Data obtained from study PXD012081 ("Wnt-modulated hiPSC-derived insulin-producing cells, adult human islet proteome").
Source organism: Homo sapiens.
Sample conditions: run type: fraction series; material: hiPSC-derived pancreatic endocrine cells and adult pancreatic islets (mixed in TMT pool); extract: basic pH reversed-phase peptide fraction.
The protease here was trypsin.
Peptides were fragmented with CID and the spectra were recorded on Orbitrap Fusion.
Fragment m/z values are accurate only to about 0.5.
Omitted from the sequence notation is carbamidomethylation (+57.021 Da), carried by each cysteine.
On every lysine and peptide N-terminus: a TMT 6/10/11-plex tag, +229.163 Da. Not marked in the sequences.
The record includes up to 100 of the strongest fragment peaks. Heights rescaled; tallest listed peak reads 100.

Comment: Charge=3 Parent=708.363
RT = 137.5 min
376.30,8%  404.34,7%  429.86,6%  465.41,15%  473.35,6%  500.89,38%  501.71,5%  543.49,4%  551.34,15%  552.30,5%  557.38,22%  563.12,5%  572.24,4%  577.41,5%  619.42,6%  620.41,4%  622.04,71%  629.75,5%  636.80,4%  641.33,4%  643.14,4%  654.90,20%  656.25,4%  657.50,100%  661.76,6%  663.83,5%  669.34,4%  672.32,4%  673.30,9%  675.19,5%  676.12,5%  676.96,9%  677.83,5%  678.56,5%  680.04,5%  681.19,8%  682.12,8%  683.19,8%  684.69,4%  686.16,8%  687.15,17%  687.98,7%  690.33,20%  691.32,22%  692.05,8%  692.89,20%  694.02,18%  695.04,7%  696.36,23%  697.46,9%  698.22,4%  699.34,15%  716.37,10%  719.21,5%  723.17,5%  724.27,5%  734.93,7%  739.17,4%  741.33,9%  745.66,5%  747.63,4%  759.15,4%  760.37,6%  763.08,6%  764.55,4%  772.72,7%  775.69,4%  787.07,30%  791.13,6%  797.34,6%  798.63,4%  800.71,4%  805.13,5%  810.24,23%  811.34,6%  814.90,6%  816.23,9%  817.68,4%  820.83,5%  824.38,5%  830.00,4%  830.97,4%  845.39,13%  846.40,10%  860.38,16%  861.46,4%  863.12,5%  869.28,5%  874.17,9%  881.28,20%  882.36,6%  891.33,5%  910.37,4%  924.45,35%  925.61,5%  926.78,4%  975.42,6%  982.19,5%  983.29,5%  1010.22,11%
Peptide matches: {"CHIAFAALEAVCFQTR": "confident, 99%"}
Monoisotopic mass: 2122.0655 Da
Bonds covered: 8 of 15
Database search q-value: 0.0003
Observed mass: 2122.067 Da
Order not fixed by the main ion series: C1-A6, V11-C12, T15-R16
Explained peaks:
551.34	y4
810.24	y6 +VC
881.28	y7 +A
1010.22	y8 +E
465.41	b6²⁺
500.89	b7²⁺ +A
557.38	b8²⁺ +L
622.04	b9²⁺ +E
657.50	b10²⁺ +A
787.07	b12²⁺ +VC
860.38	b13²⁺ +F
924.45	b14²⁺ +Q
552.30	y4 M+1
811.34	y6 M+1
882.36	y7 M+1